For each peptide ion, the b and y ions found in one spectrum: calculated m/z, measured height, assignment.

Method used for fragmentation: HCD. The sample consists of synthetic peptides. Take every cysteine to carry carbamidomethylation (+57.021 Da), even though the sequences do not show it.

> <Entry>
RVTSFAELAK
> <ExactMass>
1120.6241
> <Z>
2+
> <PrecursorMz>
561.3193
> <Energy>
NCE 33
# MZ,INTENSITY,assignment
147.113,430,y1+
218.150,427,y2+
256.177,9,b2+
296.166,6,b5++
331.234,172,y3+
331.685,64,b6++
357.224,10,b3+
396.206,93,b7++
444.257,18,b4+
452.748,36,b8++
460.277,31,y4+
488.267,11,b9++
531.314,18,y5+
591.325,120,b5+
662.362,208,b6+
678.382,9,y6+
765.414,8,y7+
791.405,1000,b7+
866.462,24,y8+
904.489,357,b8+
965.530,21,y9+
975.526,344,b9+
END

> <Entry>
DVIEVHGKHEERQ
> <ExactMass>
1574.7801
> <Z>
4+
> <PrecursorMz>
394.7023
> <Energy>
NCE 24
# MZ,INTENSITY,assignment
147.076,41,y1+
215.103,59,b2+
340.837,9,y8+++
349.664,31,y5++
373.860,113,y9+++
382.196,19,b10+++
416.874,92,y10+++
432.220,9,y3+
442.223,40,y7++
454.569,1000,y11+++
477.244,9,b12+++
487.592,9,y12+++
510.752,69,y8++
560.286,142,y9++
561.263,30,y4+
624.808,112,y10++
698.322,11,y5+
883.438,11,y7+
END

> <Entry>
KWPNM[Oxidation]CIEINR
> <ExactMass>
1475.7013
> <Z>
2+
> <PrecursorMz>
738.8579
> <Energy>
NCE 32
# MZ,INTENSITY,assignment
175.119,203,y1+
289.162,57,y2+
315.182,152,b2+
402.246,134,y3+
531.289,186,y4+
581.771,1000,y9++
644.373,69,y5+
674.810,261,y10++
804.403,154,y6+
951.439,73,y7+
1162.534,895,y9+
END

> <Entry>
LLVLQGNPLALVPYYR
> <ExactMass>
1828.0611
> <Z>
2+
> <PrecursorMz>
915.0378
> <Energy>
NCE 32
# MZ,INTENSITY,assignment
175.119,135,y1+
227.175,568,b2+
326.244,308,b3+
598.298,856,y4+
697.367,202,y5+
810.451,223,y6+
881.488,254,y7+
1091.625,1000,y9+
1205.668,198,y10+
1262.689,598,y11+
1390.748,224,y12+
1503.832,65,y13+
END